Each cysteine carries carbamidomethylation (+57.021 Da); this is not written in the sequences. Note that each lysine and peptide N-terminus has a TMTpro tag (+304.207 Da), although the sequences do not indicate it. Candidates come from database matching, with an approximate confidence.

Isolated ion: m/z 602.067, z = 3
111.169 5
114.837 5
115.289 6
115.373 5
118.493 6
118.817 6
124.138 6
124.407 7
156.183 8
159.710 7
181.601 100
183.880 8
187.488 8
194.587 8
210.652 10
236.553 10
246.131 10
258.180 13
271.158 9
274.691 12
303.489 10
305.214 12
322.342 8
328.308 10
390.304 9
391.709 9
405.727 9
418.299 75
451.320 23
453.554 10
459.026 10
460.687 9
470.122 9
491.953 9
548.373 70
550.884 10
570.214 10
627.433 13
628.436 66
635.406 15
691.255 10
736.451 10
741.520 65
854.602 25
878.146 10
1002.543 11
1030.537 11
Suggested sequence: IPLILLTTSPK
Confidence in the match: high
Modified residues: only the fixed ones; Bond coverage: 8 of 10
Labelled peaks:
274.69,y2(2+)
305.21,tag ion
390.30,a1
418.30,b1
451.32,y1
548.37,y2
628.44,b3
635.41,y3
736.45,y4
741.52,b4
854.60,b5

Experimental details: Derived from Mus musculus. Conditions of this sample: multiplex: pooled TMTpro-16plex channels of mixed experimental conditions. Cleavage enzyme: trypsin. Mass spectrometer: Orbitrap Eclipse. Fragmentation method: HCD.